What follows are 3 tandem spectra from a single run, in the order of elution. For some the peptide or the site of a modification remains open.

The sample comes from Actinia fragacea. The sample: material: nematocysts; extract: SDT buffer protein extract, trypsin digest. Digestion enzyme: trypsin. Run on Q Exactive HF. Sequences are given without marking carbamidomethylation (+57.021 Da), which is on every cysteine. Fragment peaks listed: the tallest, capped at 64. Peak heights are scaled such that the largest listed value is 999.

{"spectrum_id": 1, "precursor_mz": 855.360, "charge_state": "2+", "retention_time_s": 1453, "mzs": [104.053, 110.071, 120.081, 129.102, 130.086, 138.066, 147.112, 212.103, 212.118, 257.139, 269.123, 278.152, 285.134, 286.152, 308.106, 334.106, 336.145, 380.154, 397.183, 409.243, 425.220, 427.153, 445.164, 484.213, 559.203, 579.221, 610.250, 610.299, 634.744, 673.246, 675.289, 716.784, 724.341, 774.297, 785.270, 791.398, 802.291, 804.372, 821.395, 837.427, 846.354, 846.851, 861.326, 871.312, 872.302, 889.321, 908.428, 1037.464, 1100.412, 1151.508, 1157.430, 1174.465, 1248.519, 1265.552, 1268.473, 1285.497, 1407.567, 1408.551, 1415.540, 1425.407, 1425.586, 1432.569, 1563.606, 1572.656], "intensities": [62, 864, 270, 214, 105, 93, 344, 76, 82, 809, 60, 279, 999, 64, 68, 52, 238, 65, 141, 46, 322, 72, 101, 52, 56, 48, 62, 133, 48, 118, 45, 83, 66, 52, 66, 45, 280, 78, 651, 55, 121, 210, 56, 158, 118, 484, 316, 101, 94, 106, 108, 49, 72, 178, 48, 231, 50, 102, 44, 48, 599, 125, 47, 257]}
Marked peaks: 104.053 imm(M); 110.071 imm(H); 120.081 imm(F); 129.102 y1-H2O; 130.086 y1-NH3; 147.112 y1; 212.103 int. PN; 257.139 a2; 269.123 int. PNG; 278.152 y2; 285.134 b2; 308.106 int. FC; 397.183 int. PNGQ; 425.220 y3; 427.153 b3-H2O; 445.164 b3; 559.203 b4; 579.221 b10 2+; 610.299 y5; 634.744 b11-NH3 2+; 673.246 b5; 675.289 int. PNGQFM; 716.784 b12 2+; 724.341 y6; 774.297 a6; 785.270 b6-NH3; 802.291 b6; 804.372 y7-NH3; 821.395 y7; 846.354 prec-H2O 2+; 846.851 prec-NH3 2+; 861.326 a7; 871.312 b7-H2O; 872.302 b7-NH3; 889.321 b7; 908.428 y8; 1037.464 y9; 1100.412 b9; 1151.508 y10; 1157.430 b10; 1248.519 y11-NH3; 1265.552 y11; 1268.473 b11-NH3; 1285.497 b11; 1407.567 y12-H2O; 1408.551 y12-NH3; 1415.540 b12-NH3; 1425.586 y12; 1432.569 b12; 1563.606 b13; 1572.656 y13
Proposed peptide: HFCNNESPNGQFMK
Conf.: 75%

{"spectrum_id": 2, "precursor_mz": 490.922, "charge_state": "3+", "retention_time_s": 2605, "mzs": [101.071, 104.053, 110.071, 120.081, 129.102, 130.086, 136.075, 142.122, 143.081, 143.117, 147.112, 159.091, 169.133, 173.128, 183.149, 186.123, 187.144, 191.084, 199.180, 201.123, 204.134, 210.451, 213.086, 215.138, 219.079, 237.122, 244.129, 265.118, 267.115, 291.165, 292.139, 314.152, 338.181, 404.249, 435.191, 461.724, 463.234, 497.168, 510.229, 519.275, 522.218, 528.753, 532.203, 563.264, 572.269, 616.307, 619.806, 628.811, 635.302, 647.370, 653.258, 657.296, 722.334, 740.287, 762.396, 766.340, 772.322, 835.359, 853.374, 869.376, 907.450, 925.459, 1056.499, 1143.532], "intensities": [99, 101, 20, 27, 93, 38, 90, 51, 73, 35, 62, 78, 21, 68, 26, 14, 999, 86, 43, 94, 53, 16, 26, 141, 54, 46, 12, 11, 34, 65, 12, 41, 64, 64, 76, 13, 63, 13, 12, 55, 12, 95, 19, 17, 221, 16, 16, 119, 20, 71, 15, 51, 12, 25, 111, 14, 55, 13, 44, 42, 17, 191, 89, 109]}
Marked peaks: nothing assigned
Proposed peptide: unknown

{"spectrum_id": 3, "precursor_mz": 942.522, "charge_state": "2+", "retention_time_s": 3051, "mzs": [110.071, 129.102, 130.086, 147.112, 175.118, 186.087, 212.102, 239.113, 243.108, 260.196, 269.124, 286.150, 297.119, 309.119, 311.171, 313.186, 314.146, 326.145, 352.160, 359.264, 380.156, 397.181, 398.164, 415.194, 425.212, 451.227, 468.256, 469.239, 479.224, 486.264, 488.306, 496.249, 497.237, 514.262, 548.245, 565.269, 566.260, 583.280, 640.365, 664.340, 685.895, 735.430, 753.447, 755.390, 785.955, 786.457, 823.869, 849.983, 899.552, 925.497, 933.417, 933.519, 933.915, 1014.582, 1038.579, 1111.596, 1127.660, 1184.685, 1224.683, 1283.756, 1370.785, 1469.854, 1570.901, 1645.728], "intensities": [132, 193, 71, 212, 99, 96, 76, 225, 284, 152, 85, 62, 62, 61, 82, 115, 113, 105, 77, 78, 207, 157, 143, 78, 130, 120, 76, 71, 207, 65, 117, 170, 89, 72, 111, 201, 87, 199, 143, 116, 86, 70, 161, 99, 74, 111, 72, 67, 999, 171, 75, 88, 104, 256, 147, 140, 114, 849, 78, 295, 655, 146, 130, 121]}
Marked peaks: nothing assigned
Proposed peptide: not identified